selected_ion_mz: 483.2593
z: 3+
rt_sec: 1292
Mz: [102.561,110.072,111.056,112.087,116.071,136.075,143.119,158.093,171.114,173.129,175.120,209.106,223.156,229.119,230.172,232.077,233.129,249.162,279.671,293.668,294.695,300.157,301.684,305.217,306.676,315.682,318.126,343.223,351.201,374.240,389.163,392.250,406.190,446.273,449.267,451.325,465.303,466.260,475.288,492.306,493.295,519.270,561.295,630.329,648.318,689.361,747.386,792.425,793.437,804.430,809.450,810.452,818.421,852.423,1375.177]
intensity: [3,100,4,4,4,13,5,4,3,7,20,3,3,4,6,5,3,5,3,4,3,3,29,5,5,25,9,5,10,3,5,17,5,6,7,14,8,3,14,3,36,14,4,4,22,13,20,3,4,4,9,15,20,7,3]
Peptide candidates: {"[TMTpro]-STHAVELAC[Carbamidomethyl]R": "90%"}
Calculated monoisotopic mass: 1446.7574 Da | Error: -0.9 ppm | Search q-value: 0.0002 | Organism: Mus musculus | Residues the ladder does not order: A8-C9
Annotation: immonium H (110.072), immonium R-NH3 (112.087), internal AV-CO (143.119), y1-NH3 (158.093), internal AV (171.114), y1 (175.120), internal HA (209.106), internal VE (229.119), internal AC[Carbamidomethyl] (232.077), internal AVE (300.157), intact tag (305.217), b3-H2O^2 (306.676), b3^2 (315.682), y2-NH3 (318.126), b4^2 (351.201), y3-NH3 (389.163), b1 (392.250), y3 (406.190), a2 (465.303), b2-H2O (475.288), b2 (493.295), y4 (519.270), y5 (648.318), y6 (747.386), y7 (818.421)

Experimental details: The sample is from Mus musculus. Recorded for this sample: material: medial prefrontal cortex. The proteins were cleaved with trypsin. Run on Orbitrap Fusion Lumos.